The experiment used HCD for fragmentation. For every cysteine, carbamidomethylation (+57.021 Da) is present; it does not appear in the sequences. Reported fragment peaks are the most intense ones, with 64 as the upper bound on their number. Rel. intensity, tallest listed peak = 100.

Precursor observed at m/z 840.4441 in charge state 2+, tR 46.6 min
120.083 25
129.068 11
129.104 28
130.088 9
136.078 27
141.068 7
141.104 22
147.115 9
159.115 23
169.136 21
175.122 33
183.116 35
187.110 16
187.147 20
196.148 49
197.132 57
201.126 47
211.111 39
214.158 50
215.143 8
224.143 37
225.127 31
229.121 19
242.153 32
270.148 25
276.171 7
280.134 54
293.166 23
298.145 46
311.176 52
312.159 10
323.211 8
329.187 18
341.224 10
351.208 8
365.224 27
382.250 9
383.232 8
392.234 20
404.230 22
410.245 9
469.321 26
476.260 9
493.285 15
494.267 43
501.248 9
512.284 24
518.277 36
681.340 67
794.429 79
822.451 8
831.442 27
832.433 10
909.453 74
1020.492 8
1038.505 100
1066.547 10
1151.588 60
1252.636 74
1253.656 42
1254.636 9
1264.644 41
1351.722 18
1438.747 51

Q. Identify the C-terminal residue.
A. K, that is, lysine.

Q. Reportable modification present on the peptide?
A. None.

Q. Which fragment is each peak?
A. 1038.51 -> y_9, 794.43 -> y_7, 909.45 -> y_8, 1252.64 -> y_11, 1151.59 -> y_10, 311.18 -> b_3-H2O, 1438.75 -> y_13, 214.16 -> a_2, 224.14 -> b_2-H2O, 242.15 -> b_2, 225.13 -> b_2-NH3, 136.08 -> immonium Y, 831.44 -> prec-H2O^2, 1351.72 -> y_12, 329.19 -> b_3, 312.16 -> b_3-NH3, 410.25 -> b_4-H2O, 130.09 -> y_1-NH3, 147.12 -> y_1, 1020.49 -> y_9-H2O

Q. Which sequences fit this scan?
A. QLSVTLEDLYNGVTK
Estimated probability: 98%

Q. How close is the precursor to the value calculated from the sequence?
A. Calculation gives m/z 840.4462, hence an error of -2.5 ppm.

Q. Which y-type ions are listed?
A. y1, y7, y8, y9, y10, y11, y12 and y13.

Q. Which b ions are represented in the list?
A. b2 and b3.